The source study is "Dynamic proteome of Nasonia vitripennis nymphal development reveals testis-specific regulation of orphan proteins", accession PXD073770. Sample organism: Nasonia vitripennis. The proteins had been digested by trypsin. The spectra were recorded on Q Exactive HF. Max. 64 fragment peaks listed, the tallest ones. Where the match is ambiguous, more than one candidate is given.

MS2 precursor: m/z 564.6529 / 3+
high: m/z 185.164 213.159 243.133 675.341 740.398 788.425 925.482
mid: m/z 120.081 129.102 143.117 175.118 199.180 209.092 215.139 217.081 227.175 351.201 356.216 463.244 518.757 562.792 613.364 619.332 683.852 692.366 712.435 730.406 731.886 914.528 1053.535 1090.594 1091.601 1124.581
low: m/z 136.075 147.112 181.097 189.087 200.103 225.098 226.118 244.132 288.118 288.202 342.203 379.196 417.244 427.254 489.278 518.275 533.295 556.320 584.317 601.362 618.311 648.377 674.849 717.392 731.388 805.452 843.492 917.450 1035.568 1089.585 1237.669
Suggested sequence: LVLEIAQHLGENTVR, 99%
PTMs: none; Elemental formula: C74H126N22O23; Calculated mass: 1690.9366 Da; Explained intensity: 64%; Bond coverage: 11 of 14; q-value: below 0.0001; Neutral mass: 1690.937 Da; Stretches of unproven order: L1-V2, N12-V14
Peak identities: a2 at 185.164, y6 at 675.341, y13²⁺ at 740.398, b2 at 213.159, y7 at 788.425, y8 at 925.482, internal LE at 243.133, y11²⁺ at 619.332, y10²⁺ at 562.792, y10 at 1124.581, internal LE-CO at 215.139, y9 at 1053.535, y12²⁺ at 683.852, y1 at 175.118, y8²⁺ at 463.244, internal LEI at 356.216, y9-NH3²⁺ at 518.757, y13-NH3²⁺ at 731.886, y12-H2O²⁺ at 674.849, y4 at 489.278, y9-H2O²⁺ at 518.275, y5 at 618.311, internal LEIA at 427.254, y13-H2O²⁺ at 731.388, y11 at 1237.669, internal VLE at 342.203, internal AQ at 200.103